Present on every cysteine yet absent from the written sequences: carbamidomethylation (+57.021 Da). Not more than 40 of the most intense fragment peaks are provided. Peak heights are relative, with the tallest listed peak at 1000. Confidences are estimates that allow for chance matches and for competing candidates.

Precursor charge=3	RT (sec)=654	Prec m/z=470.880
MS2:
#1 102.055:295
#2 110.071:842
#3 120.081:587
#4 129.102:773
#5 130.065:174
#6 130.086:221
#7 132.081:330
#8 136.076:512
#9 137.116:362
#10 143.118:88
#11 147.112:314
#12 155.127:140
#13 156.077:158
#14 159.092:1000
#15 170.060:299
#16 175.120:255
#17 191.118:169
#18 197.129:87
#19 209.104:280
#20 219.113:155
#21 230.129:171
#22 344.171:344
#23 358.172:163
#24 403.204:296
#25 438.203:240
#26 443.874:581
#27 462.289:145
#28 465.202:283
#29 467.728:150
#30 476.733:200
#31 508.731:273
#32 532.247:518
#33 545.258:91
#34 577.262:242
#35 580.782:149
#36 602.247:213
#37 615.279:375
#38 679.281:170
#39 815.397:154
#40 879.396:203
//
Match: WAHHSLM[Oxidation]ENNR, probability 0.90
Molecular formula: C59H87N21O18S | Theoretical neutral mass: 1409.6259 Da | Matched intensity: 41% | Cleavages seen: 7 of 10 | Source protein: Cytochrome c oxidase subunit 3 (MT-CO3, P00414) | Location: 146-156
Peak assignments: 102.06 E immonium | 110.07 H immonium | 159.09 W immonium | 175.12 y1 | 230.13 a2 | 403.20 y3 | 465.20 precursor-NH3^3+ | 476.73 y8-CH4SO^2+ | 508.73 y8^2+ | 532.25 b4 | 577.26 y9^2+ | 679.28 y5 | 815.40 y7-CH4SO | 879.40 b7

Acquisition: The sample analysed here came from Homo sapiens. Fragmented using HCD.